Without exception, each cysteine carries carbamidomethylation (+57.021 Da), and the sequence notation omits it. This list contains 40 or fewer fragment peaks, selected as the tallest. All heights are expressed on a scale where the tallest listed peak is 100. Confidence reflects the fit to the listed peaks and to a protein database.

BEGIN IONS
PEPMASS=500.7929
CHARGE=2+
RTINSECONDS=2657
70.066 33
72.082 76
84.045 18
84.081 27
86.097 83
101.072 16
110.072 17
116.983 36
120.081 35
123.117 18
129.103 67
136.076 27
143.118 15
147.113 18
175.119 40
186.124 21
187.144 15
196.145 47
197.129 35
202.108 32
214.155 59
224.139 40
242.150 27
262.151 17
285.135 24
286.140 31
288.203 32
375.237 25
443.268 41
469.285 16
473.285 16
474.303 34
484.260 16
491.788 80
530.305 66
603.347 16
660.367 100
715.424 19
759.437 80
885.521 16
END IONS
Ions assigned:
175.12  y(1)
262.15  y(2)
375.24  y(3)
474.30  y(4)
603.35  y(5)
660.37  y(6)
759.44  y(7)
242.15  b(2)
224.14  b(2)-H2O
101.07  a(1)
214.16  a(2)
491.79  precursor-H2O^2+
286.14  int. VGE
72.08  immonium V
84.05  immonium E-H2O
86.10  immonium L/I
Candidates, best first:
1) QLVGEVISR	99%
Modifications: none
Molecular formula: C43H77N13O14
Theoretical neutral mass: 999.5713 Da
Matched intensity: 52%
Bond coverage: 7 of 8
Protein match: nucleoside-diphosphate kinase (Esi_0101_0041, D7FGR6)
Location: 102-110
Precursor neutral mass: 999.571 Da
Residues the ladder does not order: Q1-L2

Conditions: The sample was prepared from Ectocarpus siliculosus. Sample conditions: strain: Ec32; material: histones from isolated nuclei; extract: acid-extracted histones, SDS-PAGE gel band, protease digest. Digestion protease: trypsin. Spectra were recorded on Q Exactive HF-X using HCD fragmentation.